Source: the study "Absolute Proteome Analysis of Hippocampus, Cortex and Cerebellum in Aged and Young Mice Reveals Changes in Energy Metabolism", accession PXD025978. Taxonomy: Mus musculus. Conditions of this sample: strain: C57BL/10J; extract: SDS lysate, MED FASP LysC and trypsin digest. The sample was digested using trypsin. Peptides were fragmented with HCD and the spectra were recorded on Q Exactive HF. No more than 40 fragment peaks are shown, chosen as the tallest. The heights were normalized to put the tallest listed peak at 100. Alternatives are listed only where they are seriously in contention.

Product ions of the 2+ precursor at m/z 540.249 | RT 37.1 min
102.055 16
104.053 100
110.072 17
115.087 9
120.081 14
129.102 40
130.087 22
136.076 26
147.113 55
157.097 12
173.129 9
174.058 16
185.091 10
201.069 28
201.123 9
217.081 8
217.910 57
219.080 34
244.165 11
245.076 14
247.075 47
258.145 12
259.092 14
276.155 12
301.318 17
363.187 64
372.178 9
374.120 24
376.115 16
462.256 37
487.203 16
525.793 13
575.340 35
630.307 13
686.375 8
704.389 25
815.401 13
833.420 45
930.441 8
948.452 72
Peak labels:
y1	147.113
y2	276.155
y3	363.187
y4	462.256
y5	575.340
y6	704.389
y7	833.420
y8	948.452
b2	247.075
b3	376.115
y1-H2O	129.102
y1-NH3	130.087
y2-H2O	258.145
y6-H2O	686.375
y8-H2O	930.441
a2	219.080
internal-SE	217.081
internal-DE	245.076
internal-EE	259.092
internal-EEI	372.178
internal-DEE	374.120
internal-DEEI	487.203
immonium E	102.055
immonium M	104.053
Proposed sequence: MDEEIVSEK
Posterior probability: 0.99
Mods: none
Molecular formula: C44H74N10O19S
Calculated monoisotopic mass: 1078.4852 Da
Matched intensity: 73%
Backbone bonds with an ion: 8 of 8
Protein match: Sodium/hydrogen exchanger 6 (Slc9a6, A1L3P4)
Residues: 54-62
Protein's organism: Mus musculus
Specificity: one end was not made by the enzyme
Residues whose order the peaks leave open: none